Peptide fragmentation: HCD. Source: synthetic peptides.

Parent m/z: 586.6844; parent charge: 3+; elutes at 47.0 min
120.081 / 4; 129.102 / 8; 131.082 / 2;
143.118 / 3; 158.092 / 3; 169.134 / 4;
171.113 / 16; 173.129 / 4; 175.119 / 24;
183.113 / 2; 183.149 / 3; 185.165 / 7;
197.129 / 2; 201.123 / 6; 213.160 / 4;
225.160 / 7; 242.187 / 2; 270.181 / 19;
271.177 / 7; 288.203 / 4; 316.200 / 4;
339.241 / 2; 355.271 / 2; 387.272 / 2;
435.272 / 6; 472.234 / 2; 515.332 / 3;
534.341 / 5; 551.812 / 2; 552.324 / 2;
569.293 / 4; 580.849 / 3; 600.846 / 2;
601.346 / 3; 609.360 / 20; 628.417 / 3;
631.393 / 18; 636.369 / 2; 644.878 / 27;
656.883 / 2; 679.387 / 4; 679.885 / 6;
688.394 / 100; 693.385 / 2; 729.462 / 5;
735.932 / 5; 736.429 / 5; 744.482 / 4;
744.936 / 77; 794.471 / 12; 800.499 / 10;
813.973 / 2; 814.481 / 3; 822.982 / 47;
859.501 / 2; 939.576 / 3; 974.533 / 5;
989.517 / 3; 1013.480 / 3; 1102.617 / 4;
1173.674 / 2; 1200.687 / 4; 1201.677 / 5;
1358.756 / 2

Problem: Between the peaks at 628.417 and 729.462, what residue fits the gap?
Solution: Here the gap is 101.045, a match for threonine (T) with its residue mass of 101.048.

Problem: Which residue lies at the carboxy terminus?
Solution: Arginine, symbol R.

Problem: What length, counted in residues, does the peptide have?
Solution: Residue count: 17.

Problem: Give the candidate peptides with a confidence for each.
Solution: LGVLSAGGFRATLQVLR, 99%

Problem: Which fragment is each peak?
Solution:
120.081 → imm(F)
143.118 → a2
158.092 → y1-NH3
171.113 → b2
173.129 → int LS-CO
175.119 → y1
183.113 → int LS-H2O
185.165 → int VL-CO
201.123 → int LS
213.160 → int VL
242.187 → a3
270.181 → b3
271.177 → y2-NH3
288.203 → y2
387.272 → y3
515.332 → y4
580.849 → y10²⁺
600.846 → y11-NH3²⁺
601.346 → y11-NH3²⁺ isotope
609.360 → y11²⁺
628.417 → y5
636.369 → y12-NH3²⁺
644.878 → y12²⁺
679.387 → y13-H2O²⁺
679.885 → y13-NH3²⁺
688.394 → y13²⁺
729.462 → y6
735.932 → b15²⁺
736.429 → y14-NH3²⁺
744.936 → y14²⁺
794.471 → y15²⁺
800.499 → y7
813.973 → y16-H2O²⁺
814.481 → y16-H2O²⁺ isotope
822.982 → y16²⁺
939.576 → y8-NH3
1200.687 → y11-NH3
1358.756 → y13-NH3

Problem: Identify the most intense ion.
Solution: Ion y13²⁺ is the peak at m/z 688.394: the last 13 residues (SAGGFRATLQVLR), charge 2+.

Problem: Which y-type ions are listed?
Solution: y1, y2, y3, y4, y5, y6, y7, y10, y11, y12, y13, y14, y15 and y16.